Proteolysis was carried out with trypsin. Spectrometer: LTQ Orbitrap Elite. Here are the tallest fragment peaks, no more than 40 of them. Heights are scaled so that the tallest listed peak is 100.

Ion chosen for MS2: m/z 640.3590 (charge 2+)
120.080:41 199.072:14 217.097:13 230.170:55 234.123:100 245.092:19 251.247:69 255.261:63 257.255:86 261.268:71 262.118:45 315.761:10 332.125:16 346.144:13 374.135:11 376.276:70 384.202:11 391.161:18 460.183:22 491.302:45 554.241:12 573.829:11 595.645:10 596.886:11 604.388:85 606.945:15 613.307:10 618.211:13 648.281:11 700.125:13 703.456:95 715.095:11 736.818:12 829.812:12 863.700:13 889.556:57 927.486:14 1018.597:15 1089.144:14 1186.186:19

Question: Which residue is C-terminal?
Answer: K, lysine.

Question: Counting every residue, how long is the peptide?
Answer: It contains 9 residues.

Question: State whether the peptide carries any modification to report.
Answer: Yes, the following: a TMT 6/10/11-plex tag on K9.

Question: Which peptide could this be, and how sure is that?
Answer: NFESVVLDK[TMT6plex] - 99%

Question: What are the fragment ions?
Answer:
mz,ion
376.276,y1
491.302,y2
604.388,y3
703.456,y4
889.556,y6
1018.597,y7
262.118,b2
391.161,b3
245.092,b2-NH3
374.135,b3-NH3
460.183,b4-H2O
234.123,a2
120.080,F immonium
230.170,intact tag

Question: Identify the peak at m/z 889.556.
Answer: The ion y6 accounts for m/z 889.556: the last 6 residues (SVVLDK), charge 1+.

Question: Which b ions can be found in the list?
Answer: b2 and b3.

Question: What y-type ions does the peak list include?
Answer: y1, y2, y3, y4, y6 and y7.

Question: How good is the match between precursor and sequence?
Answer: Calculated m/z: 640.3584; error: +0.9 ppm.